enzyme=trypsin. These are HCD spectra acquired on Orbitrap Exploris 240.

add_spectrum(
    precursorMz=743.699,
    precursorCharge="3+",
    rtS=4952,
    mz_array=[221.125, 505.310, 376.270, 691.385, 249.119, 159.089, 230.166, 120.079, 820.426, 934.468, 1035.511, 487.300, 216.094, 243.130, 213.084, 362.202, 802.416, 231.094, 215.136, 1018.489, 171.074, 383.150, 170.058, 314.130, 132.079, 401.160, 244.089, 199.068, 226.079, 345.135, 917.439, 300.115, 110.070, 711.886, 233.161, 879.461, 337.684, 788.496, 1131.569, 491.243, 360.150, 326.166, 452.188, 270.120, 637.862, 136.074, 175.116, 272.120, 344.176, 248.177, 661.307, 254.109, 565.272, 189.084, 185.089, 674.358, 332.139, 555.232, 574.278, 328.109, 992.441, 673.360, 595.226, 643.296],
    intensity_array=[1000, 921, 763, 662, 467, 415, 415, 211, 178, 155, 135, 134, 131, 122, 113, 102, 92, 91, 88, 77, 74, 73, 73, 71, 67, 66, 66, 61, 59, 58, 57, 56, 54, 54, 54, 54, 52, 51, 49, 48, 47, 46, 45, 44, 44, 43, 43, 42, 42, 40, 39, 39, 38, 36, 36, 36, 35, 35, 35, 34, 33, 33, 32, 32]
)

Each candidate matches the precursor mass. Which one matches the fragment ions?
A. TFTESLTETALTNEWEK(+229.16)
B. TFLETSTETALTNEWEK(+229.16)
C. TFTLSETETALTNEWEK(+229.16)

Candidate B, TFLETSTETALTNEWEK(+229.16).

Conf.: secure
Explained peaks:
221.125,a2
505.310,y2
376.270,y1
691.385,y3
249.119,b2
159.089,immonium W
230.166,whole tag
120.079,immonium F
820.426,y4
934.468,y5
1035.511,y6
487.300,y2-H2O
216.094,internal TN
243.130,internal LE
213.084,internal ET-H2O
362.202,b3
802.416,y4-H2O
231.094,internal ET
215.136,internal LT
1018.489,y6-NH3
171.074,internal TS-H2O
314.130,internal TET-H2O
244.089,internal NE
226.079,internal NE-H2O
345.135,internal TNE
917.439,y5-NH3
337.684,y3-NH3²⁺
1131.569,y7-NH3
491.243,b4
326.166,internal LET-H2O
344.176,internal LET
661.307,b6-H2O
189.084,internal TS
674.358,y3-NH3
332.139,internal TET
574.278,b5-H2O
992.441,b9-H2O